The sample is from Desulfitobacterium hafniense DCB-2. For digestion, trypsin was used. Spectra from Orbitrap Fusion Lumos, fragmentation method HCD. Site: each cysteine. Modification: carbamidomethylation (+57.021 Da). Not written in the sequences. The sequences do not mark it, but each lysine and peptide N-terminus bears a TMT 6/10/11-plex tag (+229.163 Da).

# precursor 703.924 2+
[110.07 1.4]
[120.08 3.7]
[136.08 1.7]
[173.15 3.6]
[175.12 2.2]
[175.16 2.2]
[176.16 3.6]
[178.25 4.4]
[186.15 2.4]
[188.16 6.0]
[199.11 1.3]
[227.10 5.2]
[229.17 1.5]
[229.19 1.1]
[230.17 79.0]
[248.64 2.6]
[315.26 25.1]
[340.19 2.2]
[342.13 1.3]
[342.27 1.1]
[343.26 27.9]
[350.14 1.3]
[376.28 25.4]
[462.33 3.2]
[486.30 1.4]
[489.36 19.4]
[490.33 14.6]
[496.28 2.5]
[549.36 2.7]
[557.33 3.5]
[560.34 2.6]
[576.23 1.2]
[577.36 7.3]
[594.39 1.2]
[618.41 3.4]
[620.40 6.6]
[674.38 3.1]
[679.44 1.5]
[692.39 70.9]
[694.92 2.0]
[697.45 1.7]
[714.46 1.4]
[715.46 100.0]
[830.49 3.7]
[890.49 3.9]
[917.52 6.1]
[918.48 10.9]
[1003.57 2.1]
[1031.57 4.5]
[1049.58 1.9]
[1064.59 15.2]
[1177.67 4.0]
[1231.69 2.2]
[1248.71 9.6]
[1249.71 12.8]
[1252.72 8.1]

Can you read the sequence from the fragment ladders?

Precursor (2+) at m/z 703.924: neutral mass 1405.833 Da.

y ions in order from the C-terminus, measured from water plus a proton (19.018):
y1 376.28: +357.26 = K(+229.16)
y2 489.36: +113.08 = L/I
y3 618.41: +129.05 = E
y4 715.46: +97.05 = P
y5 830.49: +115.03 = D
y6 917.52: +87.03 = S
y7 1064.59: +147.07 = F
From the final y ion to the whole peptide (MH+): 342.25 = L/I with the terminal +229.16

From the N-terminus, the b series, with one proton (1.007) as its origin:
b1 343.26: +342.25 = L/I with the terminal +229.16
b2 490.33: +147.07 = F
b3 577.36: +87.03 = S
b4 692.39: +115.03 = D
b6 918.48: +226.09 = a gap consistent with E + P
b7 1031.57: +113.09 = L/I
From: last b ion; to: whole peptide (MH+ - H2O); difference: 357.26 = K(+229.16)

The matched sequence, IFSDPELK, has a theoretical mass of 1405.822 Da. The mass differences alone cannot distinguish L from I.

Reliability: almost certain, 99%
What each peak is: 376.28 y1 | 489.36 y2 | 618.41 y3 | 715.46 y4 | 830.49 y5 | 917.52 y6 | 1064.59 y7 | 343.26 b1 | 490.33 b2 | 577.36 b3 | 692.39 b4 | 918.48 b6 | 1031.57 b7 | 697.45 y4-H2O | 674.38 b4-H2O | 315.26 a1 | 462.33 a2 | 549.36 a3 | 890.49 a6 | 1003.57 a7 | 694.92 prec-H2O^2 | 199.11 PE-CO internal | 227.10 PE internal | 340.19 PEL internal | 342.13 DPE internal | 350.14 FSD internal | 120.08 imm(F) | 230.17 intact tag